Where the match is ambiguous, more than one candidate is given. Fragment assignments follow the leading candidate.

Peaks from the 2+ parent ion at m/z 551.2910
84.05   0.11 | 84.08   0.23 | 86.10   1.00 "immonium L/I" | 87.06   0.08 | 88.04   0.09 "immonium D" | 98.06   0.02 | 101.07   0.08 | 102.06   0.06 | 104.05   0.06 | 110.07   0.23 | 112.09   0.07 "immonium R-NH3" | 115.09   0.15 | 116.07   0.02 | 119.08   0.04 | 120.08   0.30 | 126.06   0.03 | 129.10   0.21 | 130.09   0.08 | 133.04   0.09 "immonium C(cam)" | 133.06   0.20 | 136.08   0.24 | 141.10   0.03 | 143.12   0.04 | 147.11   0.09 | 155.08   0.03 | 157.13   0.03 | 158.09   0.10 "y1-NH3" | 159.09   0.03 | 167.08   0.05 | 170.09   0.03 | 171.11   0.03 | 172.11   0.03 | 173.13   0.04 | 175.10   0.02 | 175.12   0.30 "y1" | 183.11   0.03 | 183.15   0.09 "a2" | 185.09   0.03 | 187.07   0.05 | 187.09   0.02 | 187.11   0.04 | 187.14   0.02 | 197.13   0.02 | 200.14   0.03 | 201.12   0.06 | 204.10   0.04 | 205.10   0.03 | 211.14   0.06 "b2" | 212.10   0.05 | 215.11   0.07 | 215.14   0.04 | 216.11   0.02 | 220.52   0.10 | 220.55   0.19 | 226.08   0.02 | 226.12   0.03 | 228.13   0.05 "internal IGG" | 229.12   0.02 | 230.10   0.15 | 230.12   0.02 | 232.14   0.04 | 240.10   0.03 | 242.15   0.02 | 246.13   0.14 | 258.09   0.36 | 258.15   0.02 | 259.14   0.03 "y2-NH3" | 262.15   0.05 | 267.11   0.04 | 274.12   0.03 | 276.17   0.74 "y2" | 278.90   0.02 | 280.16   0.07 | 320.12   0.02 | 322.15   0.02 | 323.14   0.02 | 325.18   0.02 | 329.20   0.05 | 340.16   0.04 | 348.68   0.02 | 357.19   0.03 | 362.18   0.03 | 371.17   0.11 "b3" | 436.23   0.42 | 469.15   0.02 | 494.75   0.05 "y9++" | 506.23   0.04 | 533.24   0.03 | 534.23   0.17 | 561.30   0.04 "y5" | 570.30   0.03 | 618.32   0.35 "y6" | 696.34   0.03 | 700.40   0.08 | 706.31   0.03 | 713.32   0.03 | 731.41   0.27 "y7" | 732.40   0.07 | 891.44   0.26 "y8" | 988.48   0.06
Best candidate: IPC[+57.0215]IGGIDTR (0.99)
Modified residues: carbamidomethylation on C3
Elemental formula: C46H80N14O15S
Precursor error: +2.4 ppm
Intensity explained: 39%
Order not fixed by the main ion series: G6-D8

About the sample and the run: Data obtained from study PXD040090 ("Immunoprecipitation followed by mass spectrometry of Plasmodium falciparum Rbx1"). Sample from Plasmodium falciparum 3D7. Recorded for this sample: genotype: episomal PfRbx1-myc expression; treatment: Myc-Trap immunoprecipitation; extract: anti-Myc immunoprecipitate eluate. Digestion enzyme: trypsin. MS/MS on Q Exactive HF, fragmentation by HCD.